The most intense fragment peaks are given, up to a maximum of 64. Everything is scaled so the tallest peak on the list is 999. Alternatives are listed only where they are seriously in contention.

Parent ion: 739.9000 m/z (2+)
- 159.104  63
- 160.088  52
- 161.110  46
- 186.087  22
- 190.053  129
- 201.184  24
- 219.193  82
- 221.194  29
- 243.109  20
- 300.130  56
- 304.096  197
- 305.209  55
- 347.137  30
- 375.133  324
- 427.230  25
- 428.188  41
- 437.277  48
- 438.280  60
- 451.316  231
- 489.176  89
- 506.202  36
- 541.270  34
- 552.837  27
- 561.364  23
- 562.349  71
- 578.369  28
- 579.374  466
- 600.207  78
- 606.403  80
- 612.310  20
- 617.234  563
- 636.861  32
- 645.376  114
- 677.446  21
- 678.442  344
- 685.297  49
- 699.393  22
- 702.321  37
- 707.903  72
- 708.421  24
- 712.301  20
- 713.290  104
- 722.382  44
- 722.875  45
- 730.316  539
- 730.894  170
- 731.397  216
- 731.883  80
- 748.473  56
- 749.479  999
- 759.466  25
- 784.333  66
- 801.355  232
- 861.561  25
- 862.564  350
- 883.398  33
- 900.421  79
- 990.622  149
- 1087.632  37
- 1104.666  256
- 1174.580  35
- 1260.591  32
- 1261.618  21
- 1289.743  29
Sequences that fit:
1. [Acetyl]-M[Oxidation]NANQIAVQK[iTRAQ8plex] (confident, 99%)
Molecular formula: C55[13C]7H107N18[15N]O20S; Calculated monoisotopic mass: 1477.7866 Da; Error: -0.8 ppm; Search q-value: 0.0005; Species: Phaeodactylum tricornutum; Observed mass: 1477.785 Da; Order taken from the database: none
What each peak is:
m/z 451.316: y1 +K[iTRAQ8plex]
m/z 579.374: y2 +Q
m/z 678.442: y3 +V
m/z 749.479: y4 +A
m/z 862.564: y5 +I
m/z 990.622: y6 +Q
m/z 1104.666: y7 +N
m/z 552.837: y7^2
m/z 1289.743: y9 +NA
m/z 645.376: y9^2
m/z 190.053: b1 +[Acetyl]-M[Oxidation]
m/z 304.096: b2 +N
m/z 375.133: b3 +A
m/z 489.176: b4 +N
m/z 617.234: b5 +Q
m/z 730.316: b6 +I
m/z 801.355: b7 +A
m/z 900.421: b8 +V
m/z 561.364: y2-H2O
m/z 562.349: y2-NH3
m/z 1087.632: y7-NH3
m/z 636.861: y9-NH3^2
m/z 600.207: b5-NH3
m/z 712.301: b6-H2O
m/z 713.290: b6-NH3
m/z 784.333: b7-NH3
m/z 883.398: b8-NH3
m/z 347.137: a3
m/z 702.321: a6
m/z 707.903: precursor-CH4SO^2
m/z 730.894: precursor-H2O^2
m/z 186.087: internal NA
m/z 243.109: internal NQ
m/z 300.130: internal NAN
m/z 427.230: internal ANQI
m/z 428.188: internal NANQ
m/z 731.397: precursor-H2O^2+i

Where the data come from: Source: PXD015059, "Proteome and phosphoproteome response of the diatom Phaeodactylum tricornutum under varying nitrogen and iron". Sample from Phaeodactylum tricornutum. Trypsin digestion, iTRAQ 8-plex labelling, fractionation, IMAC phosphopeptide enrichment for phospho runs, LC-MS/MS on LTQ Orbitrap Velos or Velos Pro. enzyme=trypsin. These spectra were measured on LTQ Orbitrap Velos.